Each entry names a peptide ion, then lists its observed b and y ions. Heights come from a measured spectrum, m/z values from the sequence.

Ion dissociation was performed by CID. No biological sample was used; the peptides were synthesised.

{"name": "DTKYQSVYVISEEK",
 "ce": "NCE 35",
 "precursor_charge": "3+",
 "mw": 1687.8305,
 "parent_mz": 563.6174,
 "mz": [173.092, 203.103, 217.082, 246.619, 276.155, 303.161, 318.653, 345.177, 352.695, 362.169, 405.198, 411.703, 492.230, 508.240, 527.277, 591.306, 599.311, 605.314, 636.299, 642.827, 672.838, 704.383, 707.348, 723.331, 736.885, 771.870, 787.409, 822.399, 867.446, 966.514, 985.463, 1053.546, 1084.531, 1181.605, 1197.615, 1284.647, 1344.668],
 "intensity": [1, 1, 2, 1, 4, 4, 2, 7, 7, 21, 16, 38, 44, 7, 36, 9, 24, 65, 6, 17, 2, 42, 8, 18, 6, 19, 2, 34, 100, 1, 11, 1, 6, 1, 1, 1, 1],
 "label": ["b3++", "y3++", "b2", "y4++", "y2", "y5++", "b5++", "b3", "y6++", "b6++", "y3", "b7++", "y4", "b4", "y9++", "y10++", "b10++", "y5", "b5", "b11++", "y11++", "y6", "b12++", "b6", "y12++", "b13++", "y13++", "b7", "y7", "y8", "b8", "y9", "b9", "y10", "b10", "b11", "y11"]}

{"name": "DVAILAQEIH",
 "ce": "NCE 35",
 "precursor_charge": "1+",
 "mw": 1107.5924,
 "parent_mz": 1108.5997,
 "mz": [398.203, 399.224, 512.308, 526.262, 583.345, 597.299, 710.383, 711.404, 823.467, 840.446, 894.504, 953.530, 993.573],
 "intensity": [3, 7, 12, 7, 17, 15, 17, 11, 20, 100, 9, 35, 14],
 "label": ["y3", "b4", "b5", "y4", "b6", "y5", "y6", "b7", "y7", "b8", "y8", "b9", "y9"]}

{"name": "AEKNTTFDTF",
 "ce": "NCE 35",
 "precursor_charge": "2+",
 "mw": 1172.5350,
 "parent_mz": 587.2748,
 "mz": [166.086, 201.087, 267.134, 323.164, 329.182, 382.161, 396.698, 443.225, 454.211, 487.235, 504.735, 529.229, 544.273, 551.756, 630.277, 645.320, 731.325, 792.389, 845.368, 907.416, 973.463, 1008.463, 1102.505],
 "intensity": [3, 6, 18, 1, 2, 10, 1, 5, 4, 11, 100, 12, 12, 3, 10, 17, 3, 31, 8, 23, 17, 18, 1],
 "label": ["y1", "b2", "y2", "b6++", "b3", "y3", "b7++", "b4", "b8++", "y8++", "b9++", "y4", "b5", "y9++", "y5", "b6", "y6", "b7", "y7", "b8", "y8", "b9", "y9"]}

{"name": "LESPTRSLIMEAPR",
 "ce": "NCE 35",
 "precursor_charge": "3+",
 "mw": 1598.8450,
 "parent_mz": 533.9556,
 "mz": [172.108, 175.119, 236.629, 243.134, 272.172, 302.150, 330.166, 343.209, 358.692, 386.203, 415.234, 427.219, 442.745, 458.750, 472.251, 499.287, 564.808, 587.324, 603.292, 629.329, 635.850, 664.848, 679.366, 684.367, 713.374, 716.376, 743.888, 771.400, 829.460, 884.484, 916.492, 997.568, 1072.593, 1128.608, 1173.641, 1328.688],
 "intensity": [1, 2, 1, 14, 3, 8, 3, 8, 6, 1, 1, 7, 10, 3, 15, 14, 7, 1, 22, 5, 19, 3, 100, 1, 2, 11, 5, 1, 1, 5, 1, 4, 1, 1, 1, 1],
 "label": ["y3++", "y1", "y4++", "b2", "y2", "y5++", "b3", "y3", "y6++", "b7++", "y7++", "b4", "b8++", "y8++", "y4", "b9++", "b10++", "y10++", "y5", "b11++", "y11++", "b12++", "y12++", "b6", "b13++", "y6", "y13++", "b7", "y7", "b8", "y8", "b9", "y9", "b10", "y10", "b12"]}

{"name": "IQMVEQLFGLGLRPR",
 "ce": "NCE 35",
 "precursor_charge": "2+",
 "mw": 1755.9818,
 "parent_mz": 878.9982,
 "mz": [272.172, 373.190, 428.273, 458.280, 472.259, 541.357, 578.851, 598.378, 601.301, 643.372, 692.907, 711.462, 729.360, 743.416, 758.427, 768.484, 822.456, 842.444, 915.552, 989.512, 1028.636, 1046.534, 1156.695, 1159.618, 1216.639, 1285.738, 1329.724, 1384.806, 1485.825, 1515.846, 1582.877],
 "intensity": [20, 20, 4, 5, 10, 9, 100, 19, 19, 17, 19, 23, 23, 21, 60, 30, 19, 22, 36, 10, 22, 11, 17, 7, 6, 18, 3, 6, 47, 37, 14],
 "label": ["y2", "b3", "y3", "y8++", "b4", "y4", "y10++", "y5", "b5", "y11++", "y12++", "y6", "b6", "b13++", "y13++", "y7", "y14++", "b7", "y8", "b8", "y9", "b9", "y10", "b10", "b11", "y11", "b12", "y12", "b13", "y13", "b14"]}

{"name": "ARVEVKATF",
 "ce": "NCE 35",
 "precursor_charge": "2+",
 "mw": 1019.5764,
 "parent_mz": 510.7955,
 "mz": [166.086, 228.146, 233.637, 267.134, 278.166, 283.171, 327.214, 338.171, 342.214, 347.692, 377.732, 397.226, 428.256, 456.257, 466.266, 475.277, 555.325, 565.334, 683.420, 694.377, 754.457, 793.445, 855.505],
 "intensity": [22, 8, 1, 52, 2, 3, 5, 5, 6, 3, 41, 8, 100, 47, 20, 4, 53, 19, 97, 4, 71, 7, 9],
 "label": ["y1", "b2", "y4++", "y2", "b5++", "y5++", "b3", "y3", "b6++", "y6++", "b7++", "y7++", "b8++", "b4", "y4", "y8++", "b5", "y5", "b6", "y6", "b7", "y7", "b8"]}

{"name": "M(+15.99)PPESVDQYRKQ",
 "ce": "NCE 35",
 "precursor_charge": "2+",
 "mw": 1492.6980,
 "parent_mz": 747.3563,
 "mz": [245.095, 275.171, 342.148, 419.214, 431.272, 468.749, 471.191, 512.265, 558.223, 594.336, 610.274, 625.312, 657.291, 673.839, 674.322, 722.394, 772.318, 837.421, 900.377, 936.490, 1023.522, 1063.440, 1152.564, 1219.541, 1249.617, 1346.670, 1347.636],
 "intensity": [1, 1, 1, 1, 5, 1, 4, 4, 1, 6, 3, 100, 5, 36, 36, 39, 15, 13, 2, 4, 15, 1, 4, 3, 19, 2, 3],
 "label": ["b2", "y2", "b3", "y6++", "y3", "y7++", "b4", "y8++", "b5", "y4", "b10++", "y10++", "b6", "y11++", "b11++", "y5", "b7", "y6", "b8", "y7", "y8", "b9", "y9", "b10", "y10", "y11", "b11"]}

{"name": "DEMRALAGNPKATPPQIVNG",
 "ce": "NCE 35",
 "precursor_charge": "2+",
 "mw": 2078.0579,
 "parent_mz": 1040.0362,
 "mz": [289.151, 376.117, 402.235, 528.251, 530.293, 532.218, 561.319, 592.298, 603.255, 618.341, 627.346, 678.340, 682.370, 716.340, 724.399, 774.431, 775.393, 787.377, 825.446, 839.422, 844.398, 852.481, 895.965, 896.484, 918.001, 945.499, 958.441, 982.523, 1002.520, 1024.579, 1055.494, 1121.631, 1183.589, 1235.674, 1254.626, 1292.696, 1355.674, 1363.733, 1452.726, 1476.817, 1547.854, 1549.779, 1677.838, 1834.996, 1889.990],
 "intensity": [1, 1, 1, 2, 2, 4, 2, 3, 5, 4, 6, 4, 4, 10, 100, 2, 2, 18, 18, 7, 9, 6, 7, 12, 20, 40, 61, 66, 56, 4, 2, 26, 24, 4, 25, 8, 56, 4, 4, 1, 2, 1, 1, 1, 1],
 "label": ["y3", "b3", "y4", "b10++", "y5", "b4", "y11++", "b11++", "b5", "y12++", "y6", "b13++", "y14++", "b6", "y7", "y16++", "b15++", "b7", "y8", "b16++", "b8", "y17++", "b17++", "y9", "y18++", "b18++", "b9", "y19++", "b19++", "y10", "b10", "y11", "b11", "y12", "b12", "y13", "b13", "y14", "b14", "y15", "y16", "b15", "b16", "y18", "b18"]}

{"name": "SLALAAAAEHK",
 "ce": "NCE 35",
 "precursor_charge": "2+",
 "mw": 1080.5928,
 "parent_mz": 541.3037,
 "mz": [201.123, 272.160, 278.148, 284.172, 313.666, 349.185, 385.245, 405.727, 413.214, 441.246, 456.282, 468.251, 484.251, 497.788, 527.319, 555.289, 598.356, 626.326, 669.393, 697.363, 798.436, 810.447, 881.484, 935.495, 994.568],
 "intensity": [23, 42, 1, 9, 1, 5, 11, 15, 8, 71, 12, 1, 24, 6, 7, 34, 6, 79, 4, 100, 4, 33, 37, 11, 1],
 "label": ["b2", "b3", "y5++", "y2", "y6++", "y7++", "b4", "y8++", "y3", "y9++", "b5", "b10++", "y4", "y10++", "b6", "y5", "b7", "y6", "b8", "y7", "b9", "y8", "y9", "b10", "y10"]}

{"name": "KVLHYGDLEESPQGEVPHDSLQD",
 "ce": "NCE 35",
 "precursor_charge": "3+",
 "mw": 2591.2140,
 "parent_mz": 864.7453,
 "mz": [262.103, 321.192, 341.255, 375.187, 406.183, 407.216, 455.717, 462.219, 463.758, 478.314, 520.238, 528.280, 548.749, 577.246, 592.801, 612.778, 636.317, 641.377, 661.305, 684.843, 698.398, 704.821, 714.305, 748.873, 769.342, 777.383, 811.358, 813.425, 833.863, 841.905, 890.405, 891.439, 910.427, 926.509, 939.965, 976.429, 1008.495, 1039.469, 1055.552, 1057.961, 1066.008, 1096.491, 1109.524, 1126.491, 1166.066, 1183.033, 1184.595, 1224.549, 1230.095, 1232.567, 1271.627, 1321.602, 1368.679, 1408.634, 1496.738, 1537.677, 1553.759, 1666.719, 1682.802, 1779.803, 1781.870],
 "intensity": [2, 1, 1, 1, 1, 1, 1, 1, 1, 5, 1, 6, 1, 2, 11, 2, 33, 5, 40, 10, 1, 13, 6, 47, 4, 26, 76, 13, 5, 52, 5, 100, 25, 6, 2, 3, 6, 6, 9, 6, 9, 29, 7, 6, 60, 3, 17, 3, 5, 2, 43, 18, 1, 4, 1, 1, 1, 1, 1, 1, 1],
 "label": ["y2", "b5++", "b3", "y3", "y7++", "b7++", "y8++", "y4", "b8++", "b4", "y9++", "b9++", "y10++", "y5", "b10++", "y11++", "b11++", "b5", "y12++", "b12++", "b6", "y13++", "y6", "b13++", "y14++", "b14++", "y7", "b7", "y15++", "b15++", "y16++", "b16++", "y8", "b8", "b17++", "y18++", "b18++", "y9", "b9", "y19++", "b19++", "y10", "b20++", "y20++", "b21++", "y21++", "b10", "y11", "b22++", "y22++", "b11", "y12", "b12", "y13", "b13", "y14", "b14", "y15", "b15", "y16", "b16"]}

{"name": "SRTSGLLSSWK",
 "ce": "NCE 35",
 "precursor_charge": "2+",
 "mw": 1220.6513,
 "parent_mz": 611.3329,
 "mz": [244.140, 245.124, 301.666, 333.192, 345.188, 358.208, 367.216, 395.727, 401.725, 420.224, 432.220, 445.241, 489.242, 507.256, 538.280, 567.817, 602.326, 620.340, 715.410, 733.424, 790.446, 802.442, 877.478, 889.474, 978.525, 1075.553],
 "intensity": [7, 1, 1, 34, 3, 3, 1, 1, 2, 26, 3, 1, 9, 44, 1, 5, 100, 11, 65, 8, 7, 40, 11, 83, 23, 73],
 "label": ["b2", "b5++", "b6++", "y2", "b3", "b7++", "y6++", "y7++", "b8++", "y3", "b4", "b9++", "b5", "y4", "b10++", "y10++", "b6", "y5", "b7", "y6", "y7", "b8", "y8", "b9", "y9", "b10"]}